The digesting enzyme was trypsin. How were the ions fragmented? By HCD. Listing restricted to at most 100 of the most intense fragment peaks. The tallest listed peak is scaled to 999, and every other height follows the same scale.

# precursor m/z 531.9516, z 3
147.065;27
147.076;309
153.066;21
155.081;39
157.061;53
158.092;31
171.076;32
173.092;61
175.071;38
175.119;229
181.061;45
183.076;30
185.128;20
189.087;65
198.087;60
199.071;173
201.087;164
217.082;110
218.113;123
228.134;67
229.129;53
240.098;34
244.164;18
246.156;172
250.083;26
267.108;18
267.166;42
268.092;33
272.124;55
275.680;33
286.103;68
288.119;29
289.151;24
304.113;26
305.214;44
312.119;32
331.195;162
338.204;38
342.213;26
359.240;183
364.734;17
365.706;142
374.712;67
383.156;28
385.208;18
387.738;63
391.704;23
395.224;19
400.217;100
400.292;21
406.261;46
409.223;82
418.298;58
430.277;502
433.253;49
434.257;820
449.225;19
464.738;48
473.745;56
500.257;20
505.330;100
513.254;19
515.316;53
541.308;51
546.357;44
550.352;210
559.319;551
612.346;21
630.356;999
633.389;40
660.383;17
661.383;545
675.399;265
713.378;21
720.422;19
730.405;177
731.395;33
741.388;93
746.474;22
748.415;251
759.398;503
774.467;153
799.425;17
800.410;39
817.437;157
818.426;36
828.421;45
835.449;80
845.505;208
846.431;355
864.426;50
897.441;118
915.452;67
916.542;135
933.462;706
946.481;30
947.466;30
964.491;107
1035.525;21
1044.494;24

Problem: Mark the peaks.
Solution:
mz,ion
147.08,SS-28 internal
157.06,SS-18 internal
158.09,y1-17
173.09,EA-28 internal
175.07,SS internal
175.12,y1
183.08,EA-18 internal
185.13,AL internal
189.09,SE-28 internal
199.07,SE-18 internal
201.09,EA internal
217.08,SE internal
228.13,VQ internal
229.13,y2-17
246.16,y2
272.12,AEA internal
286.10,SSE-18 internal
288.12,SEA internal
304.11,SSE internal
305.21,tag ion
342.21,y3-17
359.24,y3
385.21,AEAL internal
406.26,a1
430.28,y4
434.26,b1
505.33,a2
515.32,b2-18
541.31,y5-18
559.32,y5
612.35,y6-18
630.36,y6
633.39,a3
661.38,b3
720.42,a4
730.41,b4-18
731.40,b4-17
741.39,y7-18
748.42,b4
759.40,y7
817.44,b5-18
818.43,b5-17
828.42,y8-18
835.45,b5
846.43,y8
915.45,y9-18
933.46,y9
946.48,b6-18
947.47,b6-17
964.49,b6
1035.53,b7
1044.49,y10-17

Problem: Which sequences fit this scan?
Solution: (tmtpro)-EVQSSEAEALAR (99%)